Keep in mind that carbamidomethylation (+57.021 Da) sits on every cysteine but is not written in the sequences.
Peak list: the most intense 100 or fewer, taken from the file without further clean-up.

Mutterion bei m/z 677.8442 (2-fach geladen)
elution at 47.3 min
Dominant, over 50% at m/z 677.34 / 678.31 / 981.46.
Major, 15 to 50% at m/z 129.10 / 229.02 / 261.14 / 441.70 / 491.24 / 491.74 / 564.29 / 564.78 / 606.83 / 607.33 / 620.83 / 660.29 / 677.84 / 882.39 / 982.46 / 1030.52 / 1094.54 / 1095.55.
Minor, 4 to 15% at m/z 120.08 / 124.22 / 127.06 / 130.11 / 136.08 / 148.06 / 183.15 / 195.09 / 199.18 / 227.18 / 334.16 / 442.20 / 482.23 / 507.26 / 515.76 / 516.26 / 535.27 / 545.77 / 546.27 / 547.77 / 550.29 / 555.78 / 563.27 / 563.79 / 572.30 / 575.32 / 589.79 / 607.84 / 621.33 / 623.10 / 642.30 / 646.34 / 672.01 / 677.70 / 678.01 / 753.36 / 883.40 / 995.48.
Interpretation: KHTDAAEEVLLE
Match probability: 99%
Theoretical neutral mass: 1353.6776 Da
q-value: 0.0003
Neutral mass: 1353.674 Da
Order taken from the database: K1-D4, A5-E7
Fragment annotation: 148.06 y1, 199.18 internal LL-CO, 227.18 internal LL, 261.14 y2, 441.70 b8++, 442.20 b8++ iso1, 482.23 b4, 491.24 b9++, 491.74 b9++ iso1, 535.27 b5-H2O, 547.77 b10++, 677.84 prec++, 753.36 b7, 882.39 b8, 883.40 b8 iso1, 981.46 b9, 982.46 b9 iso1, 1094.54 b10, 1095.55 b10 iso1

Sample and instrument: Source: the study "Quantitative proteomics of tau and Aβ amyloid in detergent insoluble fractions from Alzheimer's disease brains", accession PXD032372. In terms of species, the sample is from Homo sapiens. Sample conditions: material: frontal cortex; clinical group: Alzheimer's disease. Proteins were cut into peptides with Lys-N. Precursors were fragmented using HCD; instrument: Orbitrap Eclipse.